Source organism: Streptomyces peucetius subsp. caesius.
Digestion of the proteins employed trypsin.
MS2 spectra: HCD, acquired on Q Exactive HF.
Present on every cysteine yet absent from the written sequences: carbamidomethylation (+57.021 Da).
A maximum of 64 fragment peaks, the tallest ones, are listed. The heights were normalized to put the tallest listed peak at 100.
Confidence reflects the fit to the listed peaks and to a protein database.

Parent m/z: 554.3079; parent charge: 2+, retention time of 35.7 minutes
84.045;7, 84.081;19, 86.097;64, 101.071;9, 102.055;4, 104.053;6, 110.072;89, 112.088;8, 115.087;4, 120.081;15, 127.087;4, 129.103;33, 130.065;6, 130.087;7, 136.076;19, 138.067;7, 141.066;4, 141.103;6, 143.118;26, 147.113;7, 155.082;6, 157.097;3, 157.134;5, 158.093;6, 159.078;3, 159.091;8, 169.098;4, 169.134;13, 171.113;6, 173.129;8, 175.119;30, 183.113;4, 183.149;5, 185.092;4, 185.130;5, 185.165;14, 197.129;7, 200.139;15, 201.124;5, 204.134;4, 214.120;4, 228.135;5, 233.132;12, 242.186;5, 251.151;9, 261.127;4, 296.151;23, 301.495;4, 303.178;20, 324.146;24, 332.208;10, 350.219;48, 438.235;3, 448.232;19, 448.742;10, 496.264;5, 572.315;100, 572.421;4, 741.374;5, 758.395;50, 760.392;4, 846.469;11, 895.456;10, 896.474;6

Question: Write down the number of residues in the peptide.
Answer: The peptide is 9 residues long.

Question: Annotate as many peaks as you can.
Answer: 86.097 is imm(L/I), 110.072 is imm(H), 112.088 is imm(R-NH3), 158.093 is y1-NH3, 159.091 is imm(W), 169.134 is internal PV-CO, 175.119 is y1, 185.165 is a2, 197.129 is internal PV, 214.120 is internal VN, 251.151 is internal LH, 296.151 is internal HW-CO, 324.146 is internal HW, 332.208 is b3-H2O, 350.219 is b3, 448.232 is y7²⁺, 496.264 is y8-NH3²⁺, 572.315 is y5, 741.374 is y6-NH3, 758.395 is y6, 846.469 is b7, 895.456 is y7

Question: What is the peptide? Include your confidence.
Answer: VLHWPVNSR
How sure: almost certain